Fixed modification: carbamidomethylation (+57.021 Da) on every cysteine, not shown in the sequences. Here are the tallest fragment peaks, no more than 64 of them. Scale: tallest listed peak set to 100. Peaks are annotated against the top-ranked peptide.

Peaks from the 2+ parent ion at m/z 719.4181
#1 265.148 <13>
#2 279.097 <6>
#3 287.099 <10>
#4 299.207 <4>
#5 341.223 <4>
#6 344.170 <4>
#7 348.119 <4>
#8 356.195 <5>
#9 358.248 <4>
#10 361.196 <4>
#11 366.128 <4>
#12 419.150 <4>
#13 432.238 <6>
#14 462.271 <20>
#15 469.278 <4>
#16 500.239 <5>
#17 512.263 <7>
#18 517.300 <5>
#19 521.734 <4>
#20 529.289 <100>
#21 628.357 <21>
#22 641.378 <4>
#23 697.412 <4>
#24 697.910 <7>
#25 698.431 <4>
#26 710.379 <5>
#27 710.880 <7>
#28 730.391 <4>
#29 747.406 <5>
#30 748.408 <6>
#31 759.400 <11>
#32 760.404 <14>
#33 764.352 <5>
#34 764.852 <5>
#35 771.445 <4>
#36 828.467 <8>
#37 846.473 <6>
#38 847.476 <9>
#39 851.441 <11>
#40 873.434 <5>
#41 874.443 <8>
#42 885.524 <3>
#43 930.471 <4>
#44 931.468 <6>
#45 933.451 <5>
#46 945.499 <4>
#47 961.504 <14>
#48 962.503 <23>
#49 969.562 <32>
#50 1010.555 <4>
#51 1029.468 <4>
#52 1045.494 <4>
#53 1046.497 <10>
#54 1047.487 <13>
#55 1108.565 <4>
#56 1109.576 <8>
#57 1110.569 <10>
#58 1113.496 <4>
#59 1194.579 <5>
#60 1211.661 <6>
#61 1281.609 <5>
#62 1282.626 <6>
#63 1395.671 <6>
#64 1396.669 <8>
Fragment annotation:
517.300 → y4
969.562 → y8
1211.661 → y10 +NQ
341.223 → b3 +ILN
469.278 → b4 +Q
Putative peptide: ILNQPLEILEQK
ID confidence: 45%

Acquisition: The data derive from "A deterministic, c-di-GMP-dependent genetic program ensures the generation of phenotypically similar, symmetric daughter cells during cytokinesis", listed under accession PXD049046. The sample material stems from Myxococcus xanthus. The sample: material: cells; treatment: biotin 100 µM and cephalexin 35 µg/ml; time: 4 h; medium: 1% CTT liquid medium; extract: streptavidin enrichment of biotinylated proteins, on-bead tryptic digest. Enzyme used for proteolysis: trypsin. For these measurements the instrument was Orbitrap Exploris 480 and fragmentation was done by HCD.